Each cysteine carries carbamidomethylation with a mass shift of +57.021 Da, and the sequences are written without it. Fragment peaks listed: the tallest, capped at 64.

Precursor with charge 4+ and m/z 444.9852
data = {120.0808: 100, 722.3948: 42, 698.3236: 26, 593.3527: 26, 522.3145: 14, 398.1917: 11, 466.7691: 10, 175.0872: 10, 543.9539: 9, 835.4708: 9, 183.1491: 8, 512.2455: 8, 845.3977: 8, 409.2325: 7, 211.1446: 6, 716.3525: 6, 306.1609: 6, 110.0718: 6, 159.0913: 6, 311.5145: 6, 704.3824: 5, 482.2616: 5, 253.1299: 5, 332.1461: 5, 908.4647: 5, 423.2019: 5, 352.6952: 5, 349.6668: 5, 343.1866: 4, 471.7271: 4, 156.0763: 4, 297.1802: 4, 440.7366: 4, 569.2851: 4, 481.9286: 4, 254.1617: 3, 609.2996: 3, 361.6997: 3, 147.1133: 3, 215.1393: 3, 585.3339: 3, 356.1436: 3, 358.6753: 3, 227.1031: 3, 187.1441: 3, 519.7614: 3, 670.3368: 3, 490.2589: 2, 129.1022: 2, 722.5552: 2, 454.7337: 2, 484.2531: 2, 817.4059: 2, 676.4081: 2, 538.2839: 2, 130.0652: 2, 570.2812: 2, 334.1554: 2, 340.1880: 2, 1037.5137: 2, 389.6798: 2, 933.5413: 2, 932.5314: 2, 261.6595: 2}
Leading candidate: FWRPEEPLEAIRPH (0.99)
PTMs: none
Formula: C83H121N23O21
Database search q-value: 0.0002
Protein: Probable glutathione peroxidase 8 (Gpx8, Q9D7B7)
Observed mass: 1775.912 Da
Cleavage: one end was not made by the enzyme
Fragment matches:
imm. H 110.0718
imm. F 120.0808
y1 156.0763
imm. W 159.0913
int. PL-28 183.1491
int. PL 211.1446
int. PE 227.1031
y2 253.1299
int. RP 254.1617
y4(2+) 261.6595
y5(2+) 297.1802
a2 306.1609
y8(3+) 311.5145
b2 334.1554
int. EPL 340.1880
int. WR 343.1866
y6-18(2+) 352.6952
int. PEE 356.1436
b5(2+) 358.6753
y6(2+) 361.6997
y3 409.2325
b6(2+) 423.2019
y8(2+) 466.7691
b7(2+) 471.7271
y12(3+) 481.9286
y12(3+) iso1 482.2616
b3 490.2589
int. RPEE 512.2455
b8-17(2+) 519.7614
y4 522.3145
y13(3+) 543.9539
int. WRPE 569.2851
b4-17 570.2812
y5 593.3527
y6-18 704.3824
b5 716.3525
y6 722.3948
y7 835.4708
b6 845.3977
y8 932.5314
y8 iso1 933.5413
b8-18 1037.5137

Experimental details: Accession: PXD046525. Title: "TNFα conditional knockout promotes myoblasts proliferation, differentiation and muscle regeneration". The sample is from Mus musculus. Sample details: material: primary myoblasts; genotype: floxed control (Tnf flox); time: 2 days differentiation; extract: cytoplasmic protein fraction. Proteolysis was carried out with trypsin. Peptides were fragmented with HCD and the spectra were recorded on Orbitrap Exploris 480.